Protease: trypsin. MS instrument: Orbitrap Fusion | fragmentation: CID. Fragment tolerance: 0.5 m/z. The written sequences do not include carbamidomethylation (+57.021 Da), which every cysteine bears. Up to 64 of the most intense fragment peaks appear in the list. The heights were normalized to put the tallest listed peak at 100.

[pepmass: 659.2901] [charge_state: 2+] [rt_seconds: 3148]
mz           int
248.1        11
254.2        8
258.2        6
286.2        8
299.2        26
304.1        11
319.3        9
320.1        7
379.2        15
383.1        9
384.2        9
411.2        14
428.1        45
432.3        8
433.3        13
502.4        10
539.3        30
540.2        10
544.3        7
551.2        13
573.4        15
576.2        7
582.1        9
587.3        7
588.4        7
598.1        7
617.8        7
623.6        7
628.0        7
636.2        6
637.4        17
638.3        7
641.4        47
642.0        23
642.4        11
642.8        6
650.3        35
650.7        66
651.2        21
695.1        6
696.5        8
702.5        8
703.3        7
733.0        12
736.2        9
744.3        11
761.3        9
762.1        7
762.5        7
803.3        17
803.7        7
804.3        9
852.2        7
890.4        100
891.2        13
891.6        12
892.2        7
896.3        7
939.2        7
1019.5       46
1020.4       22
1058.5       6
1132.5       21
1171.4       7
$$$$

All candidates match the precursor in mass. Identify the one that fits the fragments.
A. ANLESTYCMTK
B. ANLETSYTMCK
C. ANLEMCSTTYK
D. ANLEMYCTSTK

Selected: A, ANLESTYCMTK. Counting the matched b and y ions gives 13 for A, 9 for B, 8 for C and 8 for D.

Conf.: confident
Fragment assignments: y(2) = 248.1 | y(3) = 379.2 | y(4) = 539.3 | y(6) = 803.3 | y(7) = 890.4 | y(8) = 1019.5 | y(9) = 1132.5 | b(3) = 299.2 | b(4) = 428.1 | b(10) = 1171.4 | b(4)-17 = 411.2 | b(7)-18 = 761.3 | parent-18^2 = 650.7 | y(4) 13C = 540.2 | y(7) 13C = 891.2 | y(8) 13C = 1020.4